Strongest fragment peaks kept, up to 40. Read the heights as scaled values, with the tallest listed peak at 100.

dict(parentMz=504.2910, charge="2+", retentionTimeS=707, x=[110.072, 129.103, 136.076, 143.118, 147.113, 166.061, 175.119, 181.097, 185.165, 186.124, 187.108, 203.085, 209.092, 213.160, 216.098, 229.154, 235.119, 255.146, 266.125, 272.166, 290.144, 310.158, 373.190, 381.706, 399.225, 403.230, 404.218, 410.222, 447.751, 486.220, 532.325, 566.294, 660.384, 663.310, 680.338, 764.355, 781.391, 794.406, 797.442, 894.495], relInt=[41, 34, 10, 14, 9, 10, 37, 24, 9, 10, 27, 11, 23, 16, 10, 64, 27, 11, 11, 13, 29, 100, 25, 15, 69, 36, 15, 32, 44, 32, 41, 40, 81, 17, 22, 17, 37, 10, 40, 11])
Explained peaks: Imm-H = 110.072 | y1 = 175.119 | y2-NH3 = 255.146 | y6++ = 399.225 | y7++ = 447.751 | y4 = 532.325 | y5 = 660.384 | y6 = 797.442 | y7 = 894.495
Candidate sequences:
1. IPHQFLPR - 99%
Chemical formula: C48H74N14O10; Calculated monoisotopic mass: 1006.5712 Da; Mass error: -3.8 ppm; Intensity explained: 33%; Bonds covered: 5 of 7; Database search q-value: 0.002; Protein's organism: Saccharomyces cerevisiae; Order not fixed by the main ion series: F5-P7

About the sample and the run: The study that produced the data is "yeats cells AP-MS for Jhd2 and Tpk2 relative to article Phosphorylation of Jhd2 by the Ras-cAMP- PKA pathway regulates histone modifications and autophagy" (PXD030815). The sample originates from Saccharomyces cerevisiae. The sample: material: affinity-purified protein complexes from cell lysate; medium: YPD rich medium; time: grown to OD600 1.0; extract: anti-FLAG or IgG bead affinity purification, on-bead trypsin digest. The peptides result from digestion with trypsin. Acquisition details: instrument Q Exactive HF, fragmentation HCD.